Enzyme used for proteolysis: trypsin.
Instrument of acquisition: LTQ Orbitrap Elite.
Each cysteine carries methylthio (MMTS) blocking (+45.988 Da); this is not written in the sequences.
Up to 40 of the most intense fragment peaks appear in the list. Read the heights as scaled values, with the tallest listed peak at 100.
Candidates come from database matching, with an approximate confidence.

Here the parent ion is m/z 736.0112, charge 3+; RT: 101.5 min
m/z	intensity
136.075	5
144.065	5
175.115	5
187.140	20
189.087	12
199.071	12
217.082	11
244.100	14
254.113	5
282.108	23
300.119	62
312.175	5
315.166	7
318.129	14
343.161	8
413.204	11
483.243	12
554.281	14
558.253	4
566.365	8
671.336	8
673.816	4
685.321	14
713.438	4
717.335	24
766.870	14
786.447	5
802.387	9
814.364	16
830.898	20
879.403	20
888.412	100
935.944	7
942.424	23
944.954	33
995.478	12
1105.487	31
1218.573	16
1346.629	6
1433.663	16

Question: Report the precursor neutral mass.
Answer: 2205.012 Da, where the mass equals 3 times (m/z − 1.00728).

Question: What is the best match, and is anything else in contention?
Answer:
* DTTLN[Deamidated]GAVSQLYQEMAGNHR, probability 99%

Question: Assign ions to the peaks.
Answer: 136.075 imm. Y; 189.087 a2; 199.071 b2-H2O; 217.082 b2; 300.119 b3-H2O; 312.175 y2; 315.166 int(VSQ); 318.129 b3; 343.161 y6++; 413.204 b4-H2O; 483.243 y4; 554.281 y5; 673.816 y11++; 685.321 y6; 717.335 y12++; 766.870 y13++; 802.387 y14++; 814.364 y7; 830.898 y15++; 879.403 y16-H2O++; 888.412 y16++; 935.944 y17-H2O++; 942.424 y8; 944.954 y17++; 995.478 y18++; 1105.487 y9; 1218.573 y10; 1346.629 y11; 1433.663 y12

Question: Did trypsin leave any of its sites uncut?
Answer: No.